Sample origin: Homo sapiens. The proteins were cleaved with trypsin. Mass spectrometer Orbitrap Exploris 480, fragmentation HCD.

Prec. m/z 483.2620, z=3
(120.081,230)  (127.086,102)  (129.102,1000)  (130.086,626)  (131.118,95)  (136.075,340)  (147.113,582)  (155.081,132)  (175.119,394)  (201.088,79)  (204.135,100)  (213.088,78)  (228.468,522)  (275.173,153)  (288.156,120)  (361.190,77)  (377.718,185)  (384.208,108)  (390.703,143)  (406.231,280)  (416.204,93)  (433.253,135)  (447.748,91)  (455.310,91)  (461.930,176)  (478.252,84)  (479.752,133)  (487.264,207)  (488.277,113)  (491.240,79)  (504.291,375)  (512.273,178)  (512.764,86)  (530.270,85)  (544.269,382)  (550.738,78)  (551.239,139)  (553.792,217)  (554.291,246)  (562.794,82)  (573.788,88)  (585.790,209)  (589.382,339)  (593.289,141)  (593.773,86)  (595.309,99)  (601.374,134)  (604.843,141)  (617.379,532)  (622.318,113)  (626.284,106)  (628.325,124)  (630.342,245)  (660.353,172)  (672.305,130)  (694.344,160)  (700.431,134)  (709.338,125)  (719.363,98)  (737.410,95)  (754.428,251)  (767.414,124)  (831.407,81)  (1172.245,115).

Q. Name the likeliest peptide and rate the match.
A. RYLAIHGM[+15.9949]ETLK
ID confidence: 99%

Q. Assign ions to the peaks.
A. 129.102 is y1-H2O; 130.086 is y1-NH3; 136.075 is imm Y; 147.113 is y1; 377.718 is b6(2+); 384.208 is y7-CH4SO(2+); 406.231 is b7(2+); 416.204 is y7(2+); 433.253 is b3; 461.930 is p-CH4SO(3+); 479.752 is b8(2+); 487.264 is b4-NH3; 504.291 is b4; 544.269 is b9(2+); 585.790 is b10-H2O(2+); 589.382 is a5; 617.379 is b5; 630.342 is y6-CH4SO; 694.344 is y6; 737.410 is b6-NH3; 754.428 is b6; 831.407 is y7

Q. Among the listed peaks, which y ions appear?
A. y1, y6 and y7.

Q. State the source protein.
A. Zinc finger protein 346 (ZNF346, Q9UL40), residues 103 to 114.